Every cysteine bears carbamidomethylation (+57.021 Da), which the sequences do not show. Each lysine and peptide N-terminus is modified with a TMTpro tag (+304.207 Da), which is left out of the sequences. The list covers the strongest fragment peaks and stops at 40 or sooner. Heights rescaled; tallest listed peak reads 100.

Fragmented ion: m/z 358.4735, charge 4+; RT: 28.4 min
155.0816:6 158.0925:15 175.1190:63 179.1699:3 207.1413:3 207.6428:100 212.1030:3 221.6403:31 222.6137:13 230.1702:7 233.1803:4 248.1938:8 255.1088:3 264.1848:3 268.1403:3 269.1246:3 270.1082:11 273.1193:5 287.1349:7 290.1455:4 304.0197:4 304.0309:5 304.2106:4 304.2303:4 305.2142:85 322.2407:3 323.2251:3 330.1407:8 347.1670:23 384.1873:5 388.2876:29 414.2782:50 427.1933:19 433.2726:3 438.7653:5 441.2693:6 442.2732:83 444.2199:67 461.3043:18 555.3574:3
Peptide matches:
#1 HLKPGDR - secure, 99%
Modifications: only the fixed ones; Chemical formula: C51[13C]14H109N15[15N]4O16; Calculated mass: 1429.8651 Da; Precursor error: -0.1 ppm; Share of listed intensity explained: 68%
Ions assigned:
305.2142 tag ion
442.2732 b1
444.2199 y4
175.1190 y1
414.2782 a1
221.6403 b1++
347.1670 y3
427.1933 y4-NH3
158.0925 y1-NH3
222.6137 y4++
270.1082 internal-PGD
330.1407 y3-NH3
155.0816 internal-PG
273.1193 y2-NH3
438.7653 y5++
290.1455 y2
555.3574 b2

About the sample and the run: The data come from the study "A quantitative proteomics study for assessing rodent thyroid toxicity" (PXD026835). Biological source: Rattus norvegicus. Sample conditions: strain: Wistar (RjHan:WI), male; material: liver; fraction: 2. Proteins were cut into peptides with trypsin. Note that the data were acquired on Q Exactive HF with HCD fragmentation.